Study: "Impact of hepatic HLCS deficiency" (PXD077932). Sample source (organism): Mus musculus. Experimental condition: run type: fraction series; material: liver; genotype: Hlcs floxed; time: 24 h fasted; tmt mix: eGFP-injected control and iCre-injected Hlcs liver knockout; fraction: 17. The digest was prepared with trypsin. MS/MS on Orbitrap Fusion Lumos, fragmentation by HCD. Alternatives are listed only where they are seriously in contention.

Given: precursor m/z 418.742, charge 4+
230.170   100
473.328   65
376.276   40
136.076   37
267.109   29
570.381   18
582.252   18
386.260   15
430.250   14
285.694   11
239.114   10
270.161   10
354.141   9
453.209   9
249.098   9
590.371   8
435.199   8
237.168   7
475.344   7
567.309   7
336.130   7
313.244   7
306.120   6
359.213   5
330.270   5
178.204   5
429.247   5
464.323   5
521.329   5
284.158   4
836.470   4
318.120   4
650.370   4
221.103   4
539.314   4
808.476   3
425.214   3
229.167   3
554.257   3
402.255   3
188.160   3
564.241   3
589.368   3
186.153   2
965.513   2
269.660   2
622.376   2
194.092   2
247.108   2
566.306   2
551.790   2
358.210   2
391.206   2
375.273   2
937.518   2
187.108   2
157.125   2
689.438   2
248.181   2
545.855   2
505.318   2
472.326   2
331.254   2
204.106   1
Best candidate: HESVEYK[TMT6plex]PPK[TMT6plex] [very high]
Mods: a TMT 6/10/11-plex tag on K7 and a TMT 6/10/11-plex tag on K10
Molecular formula: C71[13C]8H124N16[15N]2O21
Bonds covered: 8 of 9
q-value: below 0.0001
Taxon: Mus musculus
Observed mass: 1670.939 Da
Stretches of unproven order: H1-E2
Fragment matches:
imm(Y)	136.076
internal SV	187.108
intact tag	230.170
y2^2	237.168
a2	239.114
b2-H2O	249.098
b2	267.109
y3^2	285.694
b3-H2O	336.130
b3	354.141
y1	376.276
a4	425.214
b4-H2O	435.199
b4	453.209
y4^2	464.323
y2	473.328
internal YK[TMT6plex]	521.329
y5^2	545.855
b7^2	551.790
a5	554.257
b5-H2O	564.241
y3	570.381
b5	582.252
internal EYK[TMT6plex]	650.370